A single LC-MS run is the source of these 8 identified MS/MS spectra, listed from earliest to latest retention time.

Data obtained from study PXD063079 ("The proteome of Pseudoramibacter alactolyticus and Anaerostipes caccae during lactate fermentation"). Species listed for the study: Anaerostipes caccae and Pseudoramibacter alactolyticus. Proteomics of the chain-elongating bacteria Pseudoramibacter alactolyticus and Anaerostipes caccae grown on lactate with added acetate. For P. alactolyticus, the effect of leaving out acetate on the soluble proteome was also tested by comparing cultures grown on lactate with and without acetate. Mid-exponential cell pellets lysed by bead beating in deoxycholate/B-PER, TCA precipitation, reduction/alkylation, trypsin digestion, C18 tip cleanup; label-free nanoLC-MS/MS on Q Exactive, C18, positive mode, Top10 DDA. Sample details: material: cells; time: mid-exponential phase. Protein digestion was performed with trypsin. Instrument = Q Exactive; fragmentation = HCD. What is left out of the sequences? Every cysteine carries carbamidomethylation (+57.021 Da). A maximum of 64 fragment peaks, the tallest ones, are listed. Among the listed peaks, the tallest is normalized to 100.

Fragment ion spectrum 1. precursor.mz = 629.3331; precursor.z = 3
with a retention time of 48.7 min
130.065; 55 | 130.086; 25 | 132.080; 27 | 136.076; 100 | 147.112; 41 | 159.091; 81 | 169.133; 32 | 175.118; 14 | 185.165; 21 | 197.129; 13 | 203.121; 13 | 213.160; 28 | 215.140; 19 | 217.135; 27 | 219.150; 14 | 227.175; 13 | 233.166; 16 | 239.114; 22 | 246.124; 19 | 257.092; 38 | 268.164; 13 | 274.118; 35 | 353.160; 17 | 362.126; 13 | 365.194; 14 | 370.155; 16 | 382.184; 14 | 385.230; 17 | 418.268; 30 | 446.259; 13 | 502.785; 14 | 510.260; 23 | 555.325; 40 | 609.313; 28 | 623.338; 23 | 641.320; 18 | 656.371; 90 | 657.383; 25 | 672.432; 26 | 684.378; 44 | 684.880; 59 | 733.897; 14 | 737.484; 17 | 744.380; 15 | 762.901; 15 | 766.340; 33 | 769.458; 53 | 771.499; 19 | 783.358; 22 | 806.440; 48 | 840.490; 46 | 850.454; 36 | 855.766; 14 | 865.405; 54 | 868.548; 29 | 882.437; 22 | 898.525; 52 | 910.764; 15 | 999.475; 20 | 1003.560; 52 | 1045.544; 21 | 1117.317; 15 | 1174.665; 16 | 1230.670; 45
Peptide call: WSPFHGAVYAITHSIAK picked at isotope +1
Match confidence: 99%
Mods: none | Molecular formula: C90H129N23O22 | Explained intensity: 53% | Bonds covered: 11 of 16 | From protein: Phosphoribosylformylglycinamidine synthase (ANACAC_00434, B0MA60) | Protein positions: 713-729
Fragment matches: 130.086 = y1-NH3, 136.076 = Imm-Y, 147.112 = y1, 159.091 = Imm-W, 197.129 = internal IT-H2O, 215.140 = internal IT, 239.114 = internal TH, 246.124 = a2, 274.118 = b2, 353.160 = b3-H2O, 365.194 = internal HGAV, 385.230 = y7++, 418.268 = y4, 555.325 = y5, 609.313 = internal PFHGAV, 656.371 = y6, 684.378 = y13++, 684.880 = y13++ 13C, 769.458 = y7, 783.358 = b7, 806.440 = y15++, 840.490 = y8, 882.437 = b8, 1003.560 = y9, 1230.670 = y12

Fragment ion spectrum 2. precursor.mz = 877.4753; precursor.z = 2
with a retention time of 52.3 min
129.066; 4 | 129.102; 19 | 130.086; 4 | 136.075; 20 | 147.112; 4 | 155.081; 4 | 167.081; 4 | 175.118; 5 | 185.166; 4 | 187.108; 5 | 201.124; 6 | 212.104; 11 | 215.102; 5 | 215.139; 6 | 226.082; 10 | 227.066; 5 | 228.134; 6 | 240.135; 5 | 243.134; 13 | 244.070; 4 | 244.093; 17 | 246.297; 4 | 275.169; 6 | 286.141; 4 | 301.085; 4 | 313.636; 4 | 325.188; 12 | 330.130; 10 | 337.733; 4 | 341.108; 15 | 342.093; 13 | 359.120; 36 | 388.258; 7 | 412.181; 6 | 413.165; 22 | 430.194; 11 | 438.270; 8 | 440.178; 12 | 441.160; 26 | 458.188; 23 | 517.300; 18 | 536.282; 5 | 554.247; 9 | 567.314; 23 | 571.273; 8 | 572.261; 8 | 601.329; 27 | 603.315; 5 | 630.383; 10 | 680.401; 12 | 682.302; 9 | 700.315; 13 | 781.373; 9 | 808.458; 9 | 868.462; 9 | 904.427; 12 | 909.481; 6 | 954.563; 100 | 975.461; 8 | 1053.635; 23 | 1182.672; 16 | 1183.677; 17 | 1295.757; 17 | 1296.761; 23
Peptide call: QDDVLEVPNLIEIQK picked at isotope +1
Match confidence: 99%
Mods: none | Molecular formula: C77H129N19O27 | Explained intensity: 77% | Bonds covered: 11 of 14 | From protein: DNA-directed RNA polymerase subunit beta (rpoB, B0MHE5) | Protein positions: 56-70
Fragment matches: 129.102 = y1-H2O, 130.086 = y1-NH3, 147.112 = y1, 187.108 = internal DV-CO, 212.104 = internal PN, 215.102 = internal DV, 215.139 = internal LE-CO, 226.082 = b2-H2O, 227.066 = b2-NH3, 228.134 = internal NL, 243.134 = internal LE, 244.093 = b2, 275.169 = y2, 325.188 = internal PNL, 330.130 = internal DDV, 341.108 = b3-H2O, 342.093 = b3-NH3, 359.120 = b3, 388.258 = y3, 430.194 = a4, 438.270 = internal PNLI, 440.178 = b4-H2O, 441.160 = b4-NH3, 458.188 = b4, 517.300 = y4, 554.247 = b5-NH3, 567.314 = internal PNLIE, 571.273 = b5, 630.383 = y5, 680.401 = internal PNLIEI, 682.302 = b6-H2O, 700.315 = b6, 781.373 = b7-H2O, 868.462 = parent-NH3++, 954.563 = y8, 1053.635 = y9, 1182.672 = y10, 1183.677 = y10 13C, 1295.757 = y11, 1296.761 = y11 13C

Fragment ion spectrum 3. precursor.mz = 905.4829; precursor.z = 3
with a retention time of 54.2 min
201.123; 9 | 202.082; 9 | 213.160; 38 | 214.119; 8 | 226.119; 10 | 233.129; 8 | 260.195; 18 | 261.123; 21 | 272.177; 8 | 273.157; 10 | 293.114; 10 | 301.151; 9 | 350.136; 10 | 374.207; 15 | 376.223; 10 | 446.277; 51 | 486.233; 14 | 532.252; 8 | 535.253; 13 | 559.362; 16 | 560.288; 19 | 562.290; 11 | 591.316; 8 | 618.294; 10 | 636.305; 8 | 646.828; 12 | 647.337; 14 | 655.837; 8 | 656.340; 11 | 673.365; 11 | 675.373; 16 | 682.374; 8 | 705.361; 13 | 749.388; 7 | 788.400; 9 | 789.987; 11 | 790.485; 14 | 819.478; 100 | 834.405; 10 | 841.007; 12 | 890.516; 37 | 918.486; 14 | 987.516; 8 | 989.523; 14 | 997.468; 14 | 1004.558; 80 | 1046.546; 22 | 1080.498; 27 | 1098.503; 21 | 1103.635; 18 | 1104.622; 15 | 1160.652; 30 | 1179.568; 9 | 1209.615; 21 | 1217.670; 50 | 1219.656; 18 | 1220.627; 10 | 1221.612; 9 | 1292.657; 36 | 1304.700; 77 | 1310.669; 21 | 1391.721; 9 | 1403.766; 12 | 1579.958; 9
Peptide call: VIYEGLKDAGYTVSGGVNAPYIWLK picked at isotope +1
Match confidence: 99%
Mods: none | Molecular formula: C128H193N29O36 | Explained intensity: 73% | Bonds covered: 19 of 24 | From protein: LL-diaminopimelate aminotransferase (dapL, B0M8Z2) | Protein positions: 323-347
Fragment matches: 201.123 = internal TV, 202.082 = internal SGG, 213.160 = b2, 214.119 = internal VN, 233.129 = internal PY-CO, 260.195 = y2, 261.123 = internal PY, 293.114 = internal YE, 301.151 = internal VSGG, 350.136 = internal YEG, 374.207 = internal PYI, 376.223 = b3, 446.277 = y3, 559.362 = y4, 560.288 = internal PYIW, 562.290 = b5, 646.828 = b12-H2O++, 655.837 = b12++, 656.340 = b12++ 13C, 675.373 = b6, 705.361 = b13++, 819.478 = y6, 890.516 = y7, 918.486 = b8, 989.523 = b9, 1004.558 = y8, 1046.546 = b10, 1103.635 = y9, 1160.652 = y10, 1209.615 = b11, 1217.670 = y11, 1292.657 = b12-H2O, 1304.700 = y12, 1310.669 = b12, 1391.721 = b13-H2O, 1403.766 = y13

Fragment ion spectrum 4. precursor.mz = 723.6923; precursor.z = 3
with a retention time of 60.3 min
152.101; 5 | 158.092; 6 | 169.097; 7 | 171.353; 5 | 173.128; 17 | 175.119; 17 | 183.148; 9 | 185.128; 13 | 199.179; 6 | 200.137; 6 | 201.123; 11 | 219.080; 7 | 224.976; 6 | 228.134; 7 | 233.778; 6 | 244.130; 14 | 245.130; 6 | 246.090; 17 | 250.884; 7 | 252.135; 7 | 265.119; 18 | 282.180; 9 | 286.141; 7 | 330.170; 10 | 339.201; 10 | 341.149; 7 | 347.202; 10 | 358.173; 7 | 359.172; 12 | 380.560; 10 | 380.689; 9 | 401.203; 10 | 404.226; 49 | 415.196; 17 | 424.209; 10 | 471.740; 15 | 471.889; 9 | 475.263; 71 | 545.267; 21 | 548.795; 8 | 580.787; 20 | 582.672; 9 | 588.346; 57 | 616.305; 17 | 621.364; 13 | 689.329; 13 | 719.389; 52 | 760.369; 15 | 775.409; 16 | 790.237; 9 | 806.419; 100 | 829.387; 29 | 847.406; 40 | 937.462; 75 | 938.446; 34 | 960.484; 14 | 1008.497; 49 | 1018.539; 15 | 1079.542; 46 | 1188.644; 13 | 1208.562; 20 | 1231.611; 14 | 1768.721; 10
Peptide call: M(+15.99)KDLNAASIEAAMSMIAGTAR picked at isotope +1
Match confidence: 99%
Mods: oxidation on M1 | Molecular formula: C88H154N26O31S3 | Explained intensity: 75% | Bonds covered: 14 of 20 | From protein: Large ribosomal subunit protein uL11 (rplK, B0MHB0) | Protein positions: 113-133
Fragment matches: 158.092 = y1-NH3, 173.128 = internal SI-CO, 175.119 = y1, 185.128 = internal IA, 201.123 = internal SI, 219.080 = internal MS, 228.134 = internal LN, 244.130 = internal KD, 245.130 = internal MI, 347.202 = y3, 380.689 = b7++, 401.203 = internal ASIE, 404.226 = y4, 415.196 = b8-H2O++, 424.209 = b8++, 471.740 = b9-H2O++, 475.263 = y5, 545.267 = b10++, 580.787 = b11++, 588.346 = y6, 616.305 = b12++, 689.329 = b6, 719.389 = y7, 760.369 = b7, 806.419 = y8, 829.387 = b8-H2O, 847.406 = b8, 937.462 = y9, 938.446 = y19-NH3++, 960.484 = b9, 1008.497 = y10, 1079.542 = y11, 1231.611 = b12

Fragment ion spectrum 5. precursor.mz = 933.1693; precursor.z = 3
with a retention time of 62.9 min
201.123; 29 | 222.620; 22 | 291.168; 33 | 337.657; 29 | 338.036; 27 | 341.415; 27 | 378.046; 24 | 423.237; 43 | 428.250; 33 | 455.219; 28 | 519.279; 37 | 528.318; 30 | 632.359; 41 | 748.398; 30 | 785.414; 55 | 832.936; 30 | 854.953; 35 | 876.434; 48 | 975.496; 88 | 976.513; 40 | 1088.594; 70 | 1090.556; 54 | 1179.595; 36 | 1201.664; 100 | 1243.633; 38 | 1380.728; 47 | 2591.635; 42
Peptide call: IAKDLDEPIEDKEVLIVEDIIDSGK picked at isotope +1
Match confidence: 90%
Mods: none | Molecular formula: C123H206N28O45 | Explained intensity: 48% | Bonds covered: 9 of 24 | From protein: Hypoxanthine phosphoribosyltransferase (hpt, B0MEQ8) | Protein positions: 81-105
Fragment matches: 291.168 = y3, 428.250 = b4, 519.279 = y5, 632.359 = y6, 785.414 = b7, 854.953 = b15++, 876.434 = y8, 975.496 = y9, 1088.594 = y10, 1201.664 = y11

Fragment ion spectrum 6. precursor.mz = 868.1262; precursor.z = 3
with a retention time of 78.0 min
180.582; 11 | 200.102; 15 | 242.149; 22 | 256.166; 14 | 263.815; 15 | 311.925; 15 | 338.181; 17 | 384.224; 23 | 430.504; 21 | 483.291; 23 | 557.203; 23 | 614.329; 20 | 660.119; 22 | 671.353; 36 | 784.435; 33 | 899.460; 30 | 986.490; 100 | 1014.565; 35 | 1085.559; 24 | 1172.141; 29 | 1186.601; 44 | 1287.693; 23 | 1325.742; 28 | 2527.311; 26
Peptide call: AGAALVIAGLAADGYTTVSDIGYIYR picked at isotope +1
Match confidence: 90%
Mods: none | Molecular formula: C118H185N29O37 | Explained intensity: 62% | Bonds covered: 11 of 25 | From protein: UDP-N-acetylglucosamine 1-carboxyvinyltransferase (murA, B0MHW6) | Protein positions: 374-399
Fragment matches: 200.102 = b3, 242.149 = internal IAG, 256.166 = internal AAL, 338.181 = y2, 384.224 = b5, 483.291 = b6, 614.329 = y4, 671.353 = y5, 784.435 = y6, 899.460 = y7, 986.490 = y8, 1085.559 = y9, 1186.601 = y10

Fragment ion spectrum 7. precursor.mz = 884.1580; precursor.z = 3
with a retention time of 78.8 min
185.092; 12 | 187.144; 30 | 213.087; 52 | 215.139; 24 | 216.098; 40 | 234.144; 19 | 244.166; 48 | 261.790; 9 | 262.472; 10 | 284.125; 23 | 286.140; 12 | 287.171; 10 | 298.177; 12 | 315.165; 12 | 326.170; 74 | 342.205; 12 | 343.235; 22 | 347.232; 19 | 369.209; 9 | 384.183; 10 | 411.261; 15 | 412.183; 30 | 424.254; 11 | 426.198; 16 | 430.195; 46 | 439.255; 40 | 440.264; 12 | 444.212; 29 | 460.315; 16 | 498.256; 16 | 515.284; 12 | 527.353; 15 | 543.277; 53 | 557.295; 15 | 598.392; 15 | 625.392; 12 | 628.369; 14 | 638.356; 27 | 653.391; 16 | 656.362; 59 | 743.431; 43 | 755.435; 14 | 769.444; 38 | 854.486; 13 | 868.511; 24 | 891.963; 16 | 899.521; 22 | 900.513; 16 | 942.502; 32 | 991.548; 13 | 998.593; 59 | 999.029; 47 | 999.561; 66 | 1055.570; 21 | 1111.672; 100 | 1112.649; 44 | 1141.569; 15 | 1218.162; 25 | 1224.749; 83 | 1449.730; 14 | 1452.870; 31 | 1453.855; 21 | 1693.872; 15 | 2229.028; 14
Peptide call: ITPDLIITTVAEHFNIQPADIISK picked at isotope +1
Match confidence: 90%
Mods: none | Molecular formula: C121H197N29O37 | Explained intensity: 19% | Bonds covered: 9 of 23 | From protein: Chromosomal replication initiator protein DnaA (dnaA, B0MGR2) | Protein positions: 353-376
Fragment matches: 187.144 = a2, 215.139 = b2, 234.144 = y2, 347.232 = y3, 460.315 = y4, 625.392 = a6, 628.369 = y6-H2O, 653.391 = b6, 743.431 = y7, 891.963 = y16++, 942.502 = y17++, 999.029 = y18++, 1055.570 = y19++, 1218.162 = y22++

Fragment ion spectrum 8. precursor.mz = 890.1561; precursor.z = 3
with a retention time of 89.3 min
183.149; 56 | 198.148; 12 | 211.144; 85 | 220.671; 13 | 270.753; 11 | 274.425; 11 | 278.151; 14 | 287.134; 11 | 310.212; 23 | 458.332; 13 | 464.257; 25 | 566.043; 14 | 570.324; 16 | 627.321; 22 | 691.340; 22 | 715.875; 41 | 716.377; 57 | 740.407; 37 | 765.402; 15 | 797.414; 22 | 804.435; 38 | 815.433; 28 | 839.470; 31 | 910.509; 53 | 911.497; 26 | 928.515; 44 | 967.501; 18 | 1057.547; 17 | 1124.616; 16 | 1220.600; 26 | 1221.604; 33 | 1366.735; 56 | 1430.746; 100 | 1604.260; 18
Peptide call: GLVTQASSAIPIVPLYM(+15.99)AVLYSVMK picked at isotope +1
Match confidence: 99%
Mods: oxidation on M17 | Molecular formula: C123H203N27O34S2 | Explained intensity: 76% | Bonds covered: 13 of 24 | From protein: Trans-2-enoyl-CoA reductase [NADH] (fabV, B0MCC2) | Protein positions: 271-295
Fragment matches: 183.149 = internal IP-CO, 211.144 = internal IP, 278.151 = y2, 287.134 = internal QAS, 310.212 = internal PIV, 464.257 = y4, 570.324 = b6, 627.321 = y5, 715.875 = y12++, 716.377 = y12++ 13C, 740.407 = y6, 765.402 = y13++, 797.414 = b9-H2O, 815.433 = b9, 839.470 = y7, 910.509 = y8, 911.497 = b10-NH3, 928.515 = b10, 1057.547 = y9, 1220.600 = y10, 1221.604 = y10 13C, 1430.746 = y12